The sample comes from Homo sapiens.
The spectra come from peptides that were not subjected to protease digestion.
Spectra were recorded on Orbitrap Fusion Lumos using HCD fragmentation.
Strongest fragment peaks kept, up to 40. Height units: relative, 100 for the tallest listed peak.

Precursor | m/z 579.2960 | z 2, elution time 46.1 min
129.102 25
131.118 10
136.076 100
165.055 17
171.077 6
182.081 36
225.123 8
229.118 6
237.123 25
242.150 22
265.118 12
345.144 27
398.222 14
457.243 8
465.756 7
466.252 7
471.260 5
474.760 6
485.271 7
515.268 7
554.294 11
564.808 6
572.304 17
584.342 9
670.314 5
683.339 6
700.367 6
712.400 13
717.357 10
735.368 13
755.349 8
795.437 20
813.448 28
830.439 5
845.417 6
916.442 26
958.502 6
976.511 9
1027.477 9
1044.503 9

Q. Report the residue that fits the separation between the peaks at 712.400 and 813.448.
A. The step is 101.048; threonine (T) has residue mass 101.048 and matches it.

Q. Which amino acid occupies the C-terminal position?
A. Y, tyrosine.

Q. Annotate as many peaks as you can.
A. [(136.076, "immonium Y"), (182.081, "y1"), (225.123, "b2-NH3"), (237.123, "int TY-CO"), (242.150, "b2"), (265.118, "int TY"), (345.144, "y2"), (398.222, "b7-H2O²⁺"), (471.260, "int QKDV"), (485.271, "b4"), (584.342, "b5"), (712.400, "b6"), (795.437, "b7-H2O"), (813.448, "b7"), (916.442, "y7"), (958.502, "b8-H2O"), (976.511, "b8"), (1027.477, "y8-NH3"), (1044.503, "y8")]

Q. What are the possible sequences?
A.
#1 IQKDVQTYY	0.99